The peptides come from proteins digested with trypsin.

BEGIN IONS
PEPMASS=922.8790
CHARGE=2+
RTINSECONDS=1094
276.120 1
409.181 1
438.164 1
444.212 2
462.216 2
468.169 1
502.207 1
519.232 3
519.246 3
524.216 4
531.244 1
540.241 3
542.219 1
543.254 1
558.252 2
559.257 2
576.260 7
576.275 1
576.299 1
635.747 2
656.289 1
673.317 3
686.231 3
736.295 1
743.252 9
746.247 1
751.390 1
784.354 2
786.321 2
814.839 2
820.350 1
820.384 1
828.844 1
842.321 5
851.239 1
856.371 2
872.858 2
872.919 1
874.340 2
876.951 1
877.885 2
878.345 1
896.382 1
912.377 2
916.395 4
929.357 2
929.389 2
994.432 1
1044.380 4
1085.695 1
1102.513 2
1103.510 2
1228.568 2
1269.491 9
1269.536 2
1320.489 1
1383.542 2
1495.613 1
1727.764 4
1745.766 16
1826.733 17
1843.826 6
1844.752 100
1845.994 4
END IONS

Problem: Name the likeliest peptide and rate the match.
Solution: TSSVSNPQDSVGS[+79.9663]PC[+57.0215]SR
P(correct): 98%
Close rivals: none found

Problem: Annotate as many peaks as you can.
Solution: 519.232 -> y(4) | 686.231 -> y(5) | 743.252 -> y(6) | 842.321 -> y(7) | 929.357 -> y(8) | 1044.380 -> y(9) | 1269.491 -> y(11) | 1383.542 -> y(12) | 828.844 -> y(15)++ | 276.120 -> b(3) | 462.216 -> b(5) | 576.260 -> b(6) | 673.317 -> b(7) | 916.395 -> b(9) | 1102.513 -> b(11) | 502.207 -> y(4)-NH3 | 444.212 -> b(5)-H2O | 558.252 -> b(6)-H2O | 656.289 -> b(7)-NH3 | 784.354 -> b(8)-NH3 | 1228.568 -> b(13)-H3PO4 | 1844.752 -> p | 1103.510 -> b(11) isotope

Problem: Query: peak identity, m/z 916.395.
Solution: For m/z 916.395, the assignment is b(9): the first 9 residues (TSSVSNPQD), charge 1+.

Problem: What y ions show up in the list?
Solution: y4, y5, y6, y7, y8, y9, y11, y12 and y15.

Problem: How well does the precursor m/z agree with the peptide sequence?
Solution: Taking 922.8777 as the calculated m/z, the error equals +1.4 ppm.